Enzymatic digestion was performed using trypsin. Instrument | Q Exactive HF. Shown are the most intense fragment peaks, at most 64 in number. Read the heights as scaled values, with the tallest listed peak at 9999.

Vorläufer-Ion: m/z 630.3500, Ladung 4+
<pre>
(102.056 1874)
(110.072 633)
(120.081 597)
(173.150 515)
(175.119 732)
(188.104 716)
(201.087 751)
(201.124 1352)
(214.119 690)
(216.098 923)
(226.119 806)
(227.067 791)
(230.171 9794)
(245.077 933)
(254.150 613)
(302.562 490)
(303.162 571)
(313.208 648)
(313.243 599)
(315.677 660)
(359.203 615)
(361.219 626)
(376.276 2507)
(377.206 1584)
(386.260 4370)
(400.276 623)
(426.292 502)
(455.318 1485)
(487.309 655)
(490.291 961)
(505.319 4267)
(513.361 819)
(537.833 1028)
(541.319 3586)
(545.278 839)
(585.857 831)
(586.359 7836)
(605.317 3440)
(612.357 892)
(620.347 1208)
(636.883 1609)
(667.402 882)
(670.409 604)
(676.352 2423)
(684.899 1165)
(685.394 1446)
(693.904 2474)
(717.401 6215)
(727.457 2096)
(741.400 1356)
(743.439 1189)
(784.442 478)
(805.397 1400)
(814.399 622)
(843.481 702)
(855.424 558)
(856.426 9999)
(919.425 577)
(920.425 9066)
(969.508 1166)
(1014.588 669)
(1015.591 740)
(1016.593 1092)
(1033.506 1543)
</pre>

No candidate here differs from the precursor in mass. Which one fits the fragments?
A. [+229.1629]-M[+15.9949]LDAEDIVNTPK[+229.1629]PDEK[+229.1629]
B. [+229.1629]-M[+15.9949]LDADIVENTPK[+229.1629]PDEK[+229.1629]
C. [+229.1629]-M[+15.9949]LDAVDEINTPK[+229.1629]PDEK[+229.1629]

A; [+229.1629]-M[+15.9949]LDAEDIVNTPK[+229.1629]PDEK[+229.1629].

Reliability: almost certain
Identified fragments: E immonium at 102.056 | int(NT-CO) at 188.104 | int(AE) at 201.087 | int(VN) at 214.119 | int(NT) at 216.098 | int(ED-H2O) at 227.067 | tag ion at 230.171 | int(ED) at 245.077 | y4²⁺ at 359.203 | y1 at 376.276 | b1 at 377.206 | b2-CH4SO at 426.292 | int(PK[+229.1629]) at 455.318 | y2-H2O at 487.309 | b2 at 490.291 | y2 at 505.319 | y5²⁺ at 537.833 | b3-CH4SO at 541.319 | y6²⁺ at 586.359 | b3 at 605.317 | b4-CH4SO at 612.357 | y3 at 620.347 | y7²⁺ at 636.883 | int(PK[+229.1629]PD) at 667.402 | int(NTPK[+229.1629]) at 670.409 | b4 at 676.352 | y8-H2O²⁺ at 684.899 | y8-NH3²⁺ at 685.394 | y8²⁺ at 693.904 | y4 at 717.401 | b5-CH4SO at 741.400 | y9²⁺ at 743.439 | b5 at 805.397 | b6-CH4SO at 856.426 | b6 at 920.425 | b7-CH4SO at 969.508 | b7 at 1033.506